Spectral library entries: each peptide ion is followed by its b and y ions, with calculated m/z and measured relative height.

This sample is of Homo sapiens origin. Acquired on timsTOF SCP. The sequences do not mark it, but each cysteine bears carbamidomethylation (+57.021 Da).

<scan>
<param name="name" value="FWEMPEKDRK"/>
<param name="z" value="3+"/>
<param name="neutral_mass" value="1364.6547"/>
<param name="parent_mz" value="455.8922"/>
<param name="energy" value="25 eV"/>
<moz>303.214 334.155 386.719 418.241 452.239 463.198 474.718 516.761 532.231 546.336 594.238 609.800 675.378 772.431 903.472</moz>
<rel_int>51 89 99 57 84 62 83 94 26 69 60 91 85 100 10</rel_int>
<ion>"y2" "b2" "y6 2+" "y3" "y7 2+" "b3" "b7 2+" "y8 2+" "b8 2+" "y4" "b4" "y9 2+" "y5" "y6" "y7"</ion>
</scan>

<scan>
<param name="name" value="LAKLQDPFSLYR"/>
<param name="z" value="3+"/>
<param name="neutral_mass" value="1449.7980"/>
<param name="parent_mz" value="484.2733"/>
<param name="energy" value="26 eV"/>
<moz>277.687 338.182 391.713 426.307 451.266 538.298 554.366 669.364 669.393 685.367 766.446 782.420 897.446 1025.505</moz>
<rel_int>59 34 85 41 55 85 25 50 43 31 37 51 100 22</rel_int>
<ion>"b5 2+" "y2" "y6 2+" "b4" "y3" "y4" "b5" "y11 2+" "b6" "y5" "b7" "y6" "y7" "y8"</ion>
</scan>

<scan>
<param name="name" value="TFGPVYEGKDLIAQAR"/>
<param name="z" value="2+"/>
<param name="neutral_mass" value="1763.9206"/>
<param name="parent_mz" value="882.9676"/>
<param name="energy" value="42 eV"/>
<moz>374.215 403.198 445.252 502.266 558.336 671.420 971.563 1263.669</moz>
<rel_int>77 33 100 90 32 32 52 29</rel_int>
<ion>"y3" "b4" "y4" "b5" "y5" "y6" "y9" "y11"</ion>
</scan>

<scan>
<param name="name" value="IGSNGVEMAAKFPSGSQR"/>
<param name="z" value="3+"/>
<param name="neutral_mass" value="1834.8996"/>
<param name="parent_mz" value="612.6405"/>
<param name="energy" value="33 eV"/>
<moz>258.145 303.178 316.162 372.188 429.209 447.231 489.262 524.780 528.278 534.263 590.301 631.316 654.822 695.345 704.356 723.856 732.867 767.372 778.384 788.361 789.888 833.404 859.398 861.915 906.479 930.435 977.516 1048.553 1308.636</moz>
<rel_int>31 11 34 28 10 9 21 26 35 23 26 100 29 25 34 21 35 23 20 20 27 22 14 23 27 23 17 32 4</rel_int>
<ion>"b3" "y2" "y6 2+" "b4" "b5" "y4" "y9 2+" "y10 2+" "b6" "y5" "y11 2+" "y6" "y12 2+" "b14 2+" "y13 2+" "b15 2+" "y14 2+" "b16 2+" "y7" "b8" "y15 2+" "y16 2+" "b9" "y17 2+" "y8" "b10" "y9" "y10" "y12"</ion>
</scan>

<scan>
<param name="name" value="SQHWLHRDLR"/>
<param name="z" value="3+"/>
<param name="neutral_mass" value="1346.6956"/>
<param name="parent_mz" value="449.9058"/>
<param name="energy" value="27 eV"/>
<moz>288.203 348.699 353.157 403.230 405.241 473.244 498.280 539.236 559.331 566.810 652.320</moz>
<rel_int>74 100 51 96 34 64 46 31 68 99 59</rel_int>
<ion>"y2" "y5 2+" "b3" "y3" "y6 2+" "b7 2+" "y7 2+" "b4" "y4" "y8 2+" "b5"</ion>
</scan>

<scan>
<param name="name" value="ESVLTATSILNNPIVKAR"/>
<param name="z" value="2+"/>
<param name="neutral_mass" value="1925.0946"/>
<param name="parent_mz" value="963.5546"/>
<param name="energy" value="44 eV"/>
<moz>246.156 316.150 374.251 429.234 473.319 530.282 601.319 683.456 789.399 797.499 911.542 1024.626 1224.742</moz>
<rel_int>100 65 89 70 49 13 14 46 33 90 47 62 14</rel_int>
<ion>"y2" "b3" "y3" "b4" "y4" "b5" "b6" "y6" "b8" "y7" "y8" "y9" "y11"</ion>
</scan>

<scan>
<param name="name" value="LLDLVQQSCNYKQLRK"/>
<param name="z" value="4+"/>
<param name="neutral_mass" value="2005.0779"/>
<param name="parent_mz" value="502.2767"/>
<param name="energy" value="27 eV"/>
<moz>227.175 303.214 342.202 416.298 455.286 544.357 554.355 555.298 598.814 662.843 672.452 726.872 776.407 835.515 890.462 930.493 949.558</moz>
<rel_int>30 33 100 57 61 31 31 50 99 49 29 7 37 50 30 15 18</rel_int>
<ion>"b2" "y2" "b3" "y3" "b4" "y4" "b5" "y8 2+" "y9 2+" "y10 2+" "y5" "y11 2+" "y12 2+" "y6" "y14 2+" "b15 2+" "y7"</ion>
</scan>